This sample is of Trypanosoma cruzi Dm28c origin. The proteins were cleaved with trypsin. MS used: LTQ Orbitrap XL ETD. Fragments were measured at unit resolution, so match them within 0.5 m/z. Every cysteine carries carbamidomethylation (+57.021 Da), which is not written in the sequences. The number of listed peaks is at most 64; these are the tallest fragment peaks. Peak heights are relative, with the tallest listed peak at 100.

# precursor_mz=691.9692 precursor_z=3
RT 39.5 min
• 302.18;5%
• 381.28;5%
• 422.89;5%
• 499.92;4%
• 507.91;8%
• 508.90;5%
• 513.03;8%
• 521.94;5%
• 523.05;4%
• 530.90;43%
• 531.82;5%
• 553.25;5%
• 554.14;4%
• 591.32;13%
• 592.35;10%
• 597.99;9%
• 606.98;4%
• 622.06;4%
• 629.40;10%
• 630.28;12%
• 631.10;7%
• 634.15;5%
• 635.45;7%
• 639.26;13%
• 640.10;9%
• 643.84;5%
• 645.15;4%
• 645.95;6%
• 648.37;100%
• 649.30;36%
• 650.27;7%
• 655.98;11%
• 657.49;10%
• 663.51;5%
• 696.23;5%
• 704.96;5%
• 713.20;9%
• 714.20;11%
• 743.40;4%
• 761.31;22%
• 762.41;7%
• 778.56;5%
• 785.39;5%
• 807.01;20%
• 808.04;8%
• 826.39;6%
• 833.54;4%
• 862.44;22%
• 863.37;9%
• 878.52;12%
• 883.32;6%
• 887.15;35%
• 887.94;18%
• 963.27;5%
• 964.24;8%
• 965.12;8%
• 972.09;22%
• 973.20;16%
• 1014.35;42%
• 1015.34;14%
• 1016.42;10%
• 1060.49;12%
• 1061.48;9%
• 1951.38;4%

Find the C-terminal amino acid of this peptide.
K, that is, lysine.

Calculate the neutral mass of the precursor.
The calculation (m/z − 1.00728) × 3 returns 2072.886 Da.

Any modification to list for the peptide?
Modifications to report: none.

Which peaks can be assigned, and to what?
ion	m/z
b3	302.18
y6^2	381.28
b10^2	507.91
y9-H2O^2	521.94
y9^2	530.90
y4	591.32
b12-H2O^2	597.99
b12^2	606.98
y17^3	629.40
b6-H2O or y5-H2O	630.28
b13^2	657.49
y13^2 or b14^2	714.20
y6-H2O	743.40
y6	761.31
y6 isotope	762.41
y14^2	778.56
b7	785.39
y15^2 or b16-H2O^2	807.01
y7	862.44
y7 isotope	863.37
y16^2	887.15
y18^2	972.09
b10	1014.35
b10 isotope	1015.34
y9	1060.49
y9 isotope	1061.48

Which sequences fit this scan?
MGICGEHGGDPTTIGFCHK
How sure: 0.99

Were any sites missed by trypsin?
Missed sites: 0.

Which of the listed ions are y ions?
y4, y6, y7, y9, y14, y16, y17 and y18.

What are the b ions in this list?
b3, b7, b10, b12 and b13.

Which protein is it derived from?
Pyruvate, phosphate dikinase (C3747_44g137, A0A2V2WXN9), residues 853 to 871; number of other genes with the same peptide: 3.